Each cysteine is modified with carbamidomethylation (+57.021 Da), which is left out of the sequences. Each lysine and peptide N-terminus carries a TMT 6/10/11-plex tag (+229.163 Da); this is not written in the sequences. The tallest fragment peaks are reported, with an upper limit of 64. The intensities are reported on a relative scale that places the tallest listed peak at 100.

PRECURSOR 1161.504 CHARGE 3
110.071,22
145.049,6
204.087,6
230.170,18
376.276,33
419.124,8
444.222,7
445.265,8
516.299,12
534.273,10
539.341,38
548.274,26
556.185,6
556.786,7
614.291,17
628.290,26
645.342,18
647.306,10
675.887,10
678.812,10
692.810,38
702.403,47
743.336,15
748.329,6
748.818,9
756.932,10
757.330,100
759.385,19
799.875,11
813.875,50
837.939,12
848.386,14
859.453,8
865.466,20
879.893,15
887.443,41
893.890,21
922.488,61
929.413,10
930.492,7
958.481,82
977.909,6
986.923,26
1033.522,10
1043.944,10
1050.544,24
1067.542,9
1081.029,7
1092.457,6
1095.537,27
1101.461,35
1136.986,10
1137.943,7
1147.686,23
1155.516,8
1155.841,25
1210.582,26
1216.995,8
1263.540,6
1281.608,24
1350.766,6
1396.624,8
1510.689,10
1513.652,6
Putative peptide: SQAENQAHCEELCADNDACQGYYYK
Confidence: 0.99
Close rivals: -
Calculated mass: 3481.5015 Da
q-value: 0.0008
Protein: Apple domain-containing protein (CHLRE_02g145950v5, A0A2K3E3Q2)
Position in protein: 349-373
Organism: Chlamydomonas reinhardtii
Order not shown by the fragments: S1-Q2
Fragment ions:
110.071,22 imm. H
145.049,6 unassigned
204.087,6 unassigned
230.170,18 intact tag
376.276,33 y1
419.124,8 int(CEE)
444.222,7 unassigned
445.265,8 b2
516.299,12 b3
534.273,10 unassigned
539.341,38 y2
548.274,26 b8 2+
556.185,6 int(HCEE)
556.786,7 unassigned
614.291,17 unassigned
628.290,26 b9 2+
645.342,18 b4
647.306,10 unassigned
675.887,10 unassigned
678.812,10 unassigned
692.810,38 b10 2+
702.403,47 y3
743.336,15 unassigned
748.329,6 b11-H2O 2+
748.818,9 b11-NH3 2+
756.932,10 unassigned
757.330,100 b11 2+
759.385,19 b5
799.875,11 unassigned
813.875,50 b12 2+
837.939,12 unassigned
848.386,14 unassigned
859.453,8 a6
865.466,20 y4
879.893,15 unassigned
887.443,41 b6
893.890,21 b13 2+
922.488,61 y5
929.413,10 b14 2+
930.492,7 a7
958.481,82 b7
977.909,6 b15-H2O 2+
986.923,26 b15 2+
1033.522,10 y6-NH3
1043.944,10 b16 2+
1050.544,24 y6
1067.542,9 a8
1081.029,7 unassigned
1092.457,6 b17-H2O 2+
1095.537,27 b8
1101.461,35 b17 2+
1136.986,10 b18 2+
1137.943,7 unassigned
1147.686,23 unassigned
1155.516,8 prec-H2O 3+
1155.841,25 prec-NH3 3+
1210.582,26 y7
1216.995,8 b19 2+
1263.540,6 unassigned
1281.608,24 y8
1350.766,6 unassigned
1396.624,8 unassigned
1510.689,10 y10
1513.652,6 b11

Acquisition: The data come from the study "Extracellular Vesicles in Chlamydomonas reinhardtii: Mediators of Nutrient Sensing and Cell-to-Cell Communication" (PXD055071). The analysed material came from Chlamydomonas reinhardtii. Conditions of this sample: material: extracellular vesicles from culture medium. The digestion used trypsin. Peptides were fragmented with HCD and the spectra were recorded on Orbitrap Fusion.